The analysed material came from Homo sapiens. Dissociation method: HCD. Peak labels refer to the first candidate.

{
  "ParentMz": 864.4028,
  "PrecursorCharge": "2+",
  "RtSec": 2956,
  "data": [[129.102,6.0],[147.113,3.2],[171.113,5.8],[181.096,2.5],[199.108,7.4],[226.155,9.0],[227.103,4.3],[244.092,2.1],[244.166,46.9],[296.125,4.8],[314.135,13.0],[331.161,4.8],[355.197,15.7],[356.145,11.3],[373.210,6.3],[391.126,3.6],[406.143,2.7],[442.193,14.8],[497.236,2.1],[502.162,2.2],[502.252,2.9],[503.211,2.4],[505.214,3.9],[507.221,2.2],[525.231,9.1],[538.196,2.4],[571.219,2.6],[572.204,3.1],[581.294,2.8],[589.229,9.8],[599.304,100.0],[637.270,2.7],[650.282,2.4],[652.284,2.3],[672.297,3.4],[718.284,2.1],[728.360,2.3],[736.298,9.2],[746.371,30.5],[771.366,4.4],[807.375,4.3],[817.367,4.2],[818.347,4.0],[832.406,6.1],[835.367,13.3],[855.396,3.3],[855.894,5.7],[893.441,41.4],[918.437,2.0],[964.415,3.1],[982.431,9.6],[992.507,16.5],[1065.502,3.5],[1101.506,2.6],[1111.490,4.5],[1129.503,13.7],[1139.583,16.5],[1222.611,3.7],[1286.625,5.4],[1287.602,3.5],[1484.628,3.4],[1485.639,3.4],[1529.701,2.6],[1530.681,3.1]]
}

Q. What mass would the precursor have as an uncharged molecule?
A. 1726.791 Da, from (m/z − 1.00728) × 2.

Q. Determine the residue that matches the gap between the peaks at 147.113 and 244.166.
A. The residue mass of proline (P) is 97.053, which matches the gap of 97.053.

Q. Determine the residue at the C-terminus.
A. Residue: lysine (K).

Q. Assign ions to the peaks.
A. y1 +K at 147.113; y2 +P at 244.166; y3 +E at 373.210; y4 +E at 502.252; y5 +P at 599.304; y6 +F at 746.371; y7 +F at 893.441; y8 +V at 992.507; y9 +F at 1139.583; y12 +DQM[+15.9949] at 1529.701; b2 +PT at 199.108; b3 +D at 314.135; b4 +Q at 442.193; b5 +M[+15.9949] at 589.229; b6 +F at 736.298; b7 +V at 835.367; b8 +F at 982.431; b9 +F at 1129.503; y1-H2O at 129.102; y2-H2O at 226.155; y3-H2O at 355.197; y5-H2O at 581.294; y6-H2O at 728.360; y10-CH4SO at 1222.611; b2-H2O at 181.096; b3-H2O at 296.125; b5-CH4SO at 525.231; b5-H2O at 571.219; b5-NH3 at 572.204; b6-CH4SO at 672.297; b6-H2O at 718.284; b7-CH4SO at 771.366; b7-NH3 at 818.347; b8-CH4SO at 918.437; b8-H2O at 964.415; b9-CH4SO at 1065.502; b9-H2O at 1111.490; a2 at 171.113; a7 at 807.375; a9 at 1101.506; precursor-CH4SO++ at 832.406; precursor-H2O++ at 855.396; precursor-NH3++ at 855.894; int(PE) at 227.103; int(DQ) at 244.092; int(PEE) at 356.145; int(DQM[+15.9949]) at 391.126; int(FPEE) at 503.211; int(DQM[+15.9949]F) at 538.196

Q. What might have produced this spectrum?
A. PTDQM[+15.9949]FVFFPEEPK
Estimated confidence: almost certain

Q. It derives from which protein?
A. DNA-directed RNA polymerases I, II, and III subunit RPABC1 (POLR2E, P19388), residues 68 to 81.

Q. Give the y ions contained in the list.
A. y1, y2, y3, y4, y5, y6, y7, y8, y9 and y12.

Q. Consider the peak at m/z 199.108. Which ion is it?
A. What appears at m/z 199.108 is b2, namely the first 2 residues (PT), charge 1+.

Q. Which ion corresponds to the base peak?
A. mz=599.304; ion=y5; description=the last 5 residues (PEEPK), charge 1+